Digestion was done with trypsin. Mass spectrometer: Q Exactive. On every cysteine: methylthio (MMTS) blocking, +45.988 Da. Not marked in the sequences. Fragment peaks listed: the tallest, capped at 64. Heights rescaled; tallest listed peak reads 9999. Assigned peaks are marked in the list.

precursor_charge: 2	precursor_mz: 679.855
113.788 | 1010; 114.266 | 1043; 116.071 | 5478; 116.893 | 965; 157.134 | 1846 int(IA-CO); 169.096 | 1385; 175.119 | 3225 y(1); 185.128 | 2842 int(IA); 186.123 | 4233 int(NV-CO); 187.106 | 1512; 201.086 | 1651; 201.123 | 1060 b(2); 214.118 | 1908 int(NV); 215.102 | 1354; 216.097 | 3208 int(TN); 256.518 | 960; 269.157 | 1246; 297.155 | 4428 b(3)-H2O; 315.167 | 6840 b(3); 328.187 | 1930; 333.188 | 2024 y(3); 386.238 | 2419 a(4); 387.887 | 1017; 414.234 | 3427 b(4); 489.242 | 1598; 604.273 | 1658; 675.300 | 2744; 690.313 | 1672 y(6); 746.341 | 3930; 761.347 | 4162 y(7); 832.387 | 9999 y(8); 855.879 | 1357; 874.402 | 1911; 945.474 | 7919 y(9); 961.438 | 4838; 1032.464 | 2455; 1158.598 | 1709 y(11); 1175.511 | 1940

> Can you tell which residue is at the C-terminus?
R (arginine).

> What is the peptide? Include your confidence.
VTNVIAANQDSAR
Probability correct: 0.99

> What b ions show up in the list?
b2, b3 and b4.

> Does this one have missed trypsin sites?
None present.